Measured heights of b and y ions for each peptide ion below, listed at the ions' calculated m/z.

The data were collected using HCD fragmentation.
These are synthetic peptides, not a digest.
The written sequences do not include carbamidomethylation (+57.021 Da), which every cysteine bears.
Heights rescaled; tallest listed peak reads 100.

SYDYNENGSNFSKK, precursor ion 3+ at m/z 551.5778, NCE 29
* 701.8153 / 100% y12++
* 251.1026 / 59% b2
* 644.3018 / 29% y11++
* 562.7702 / 26% y10++
* 767.4046 / 21% y7
* 881.4476 / 20% y8
* 147.1128 / 19% y1
* 1010.4902 / 14% y9
* 366.1296 / 11% b3
* 362.2398 / 8% y3
* 710.3832 / 7% y6
* 783.3470 / 7% y13++
* 1124.5331 / 7% y10
* 275.2078 / 5% y2
* 509.3082 / 5% y4
* 623.3511 / 4% y5
* 384.2060 / 2% y7++
* 441.2274 / 2% y8++
* 505.7487 / 2% y9++

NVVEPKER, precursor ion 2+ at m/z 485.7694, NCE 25
* 757.4203 / 100% y6
* 214.1186 / 46% b2
* 658.3519 / 41% y5
* 529.3093 / 38% y4
* 379.2138 / 35% y6++
* 313.1870 / 16% b3
* 428.7480 / 11% y7++
* 175.1190 / 5% y1
* 442.2296 / 5% b4

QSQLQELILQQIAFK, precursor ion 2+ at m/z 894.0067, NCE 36
* 344.1565 / 100% b3
* 365.2183 / 98% y3
* 294.1812 / 81% y2
* 216.0979 / 77% b2
* 847.5036 / 71% y7
* 478.3024 / 63% y4
* 147.1128 / 58% y1
* 606.3610 / 46% y5
* 734.4196 / 37% y6
* 960.5877 / 35% y8
* 457.2405 / 31% b4
* 1073.6718 / 23% y9
* 1202.7144 / 23% y10
* 1330.7729 / 12% y11
* 714.3417 / 8% b6
* 827.4258 / 8% b7
* 585.2991 / 6% b5
* 940.5098 / 4% b8
* 1443.8569 / 4% y12

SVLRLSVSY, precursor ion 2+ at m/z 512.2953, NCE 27
* 755.4774 / 100% b7
* 269.1132 / 80% y2
* 842.5094 / 75% b8
* 182.0812 / 66% y1
* 837.4828 / 49% y7
* 656.4090 / 27% b6
* 187.1077 / 19% b2
* 724.3988 / 7% y6
* 456.2929 / 6% b4
* 421.7584 / 5% b8++
* 569.3770 / 5% b5
* 368.1816 / 3% y3
* 328.7081 / 2% b6++
* 300.1918 / 1% b3

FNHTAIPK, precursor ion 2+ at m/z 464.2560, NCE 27
* 244.1656 / 100% y2
* 684.3464 / 37% b6
* 333.7003 / 33% y6++
* 390.7218 / 22% y7++
* 571.2623 / 21% b5
* 666.3933 / 20% y6
* 147.1128 / 14% y1
* 529.3344 / 13% y5
* 262.1186 / 12% b2
* 399.1775 / 12% b3
* 500.2252 / 5% b4

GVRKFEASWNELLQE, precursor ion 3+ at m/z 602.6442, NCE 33
* 652.8228 / 100% b11++
* 148.0604 / 56% y1
* 709.3647 / 55% b12++
* 588.3015 / 28% b10++
* 276.1190 / 25% y2
* 765.9068 / 13% b13++
* 788.4413 / 12% b7
* 717.4042 / 11% b6
* 875.4734 / 8% b8
* 1061.5527 / 7% b9
* 531.2800 / 6% b9++
* 313.1983 / 5% b3
* 389.2031 / 4% y3
* 631.3297 / 4% y5
* 441.2932 / 3% b4

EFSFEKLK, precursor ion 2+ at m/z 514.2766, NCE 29
* 751.4349 / 100% y6
* 517.3344 / 39% y4
* 376.2211 / 32% y6++
* 664.4028 / 31% y5
* 147.1128 / 28% y1
* 388.2918 / 25% y3
* 277.1183 / 19% b2
* 449.7553 / 18% y7++
* 260.1969 / 17% y2
* 364.1503 / 10% b3
* 332.7050 / 8% y5++
* 881.4404 / 6% b7
* 898.5033 / 6% y7
* 511.2187 / 1% b4
* 768.3563 / 1% b6

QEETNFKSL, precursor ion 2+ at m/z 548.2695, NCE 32
* 219.1339 / 100% y2
* 347.2289 / 85% y3
* 709.3879 / 59% y6
* 132.1019 / 54% y1
* 494.2973 / 47% y4
* 838.4305 / 36% y7
* 608.3402 / 33% y5
* 258.1085 / 25% b2
* 482.7222 / 15% b8++
* 387.1510 / 13% b3
* 749.3101 / 11% b6
* 967.4731 / 11% y8

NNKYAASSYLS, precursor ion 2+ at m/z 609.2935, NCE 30
* 999.4531 / 100% b9
* 836.3897 / 79% b8
* 219.1339 / 69% y2
* 591.2885 / 25% b5
* 662.3256 / 24% b6
* 520.2514 / 18% b4
* 749.3577 / 18% b7
* 106.0499 / 15% y1
* 229.0931 / 15% b2
* 418.6985 / 13% b8++
* 357.1881 / 9% b3
* 375.1825 / 7% b7++
* 989.4938 / 6% y9

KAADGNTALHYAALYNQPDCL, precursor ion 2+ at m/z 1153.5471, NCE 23
* 504.2122 / 100% y4
* 901.9446 / 36% b17++
* 1007.9845 / 36% b19++
* 386.2034 / 27% b4
* 632.2708 / 18% y5
* 746.3138 / 18% y6
* 842.4366 / 18% b9
* 909.3771 / 18% y7
* 1087.9999 / 18% b20++
* 979.4955 / 9% b10
* 1213.5961 / 9% b12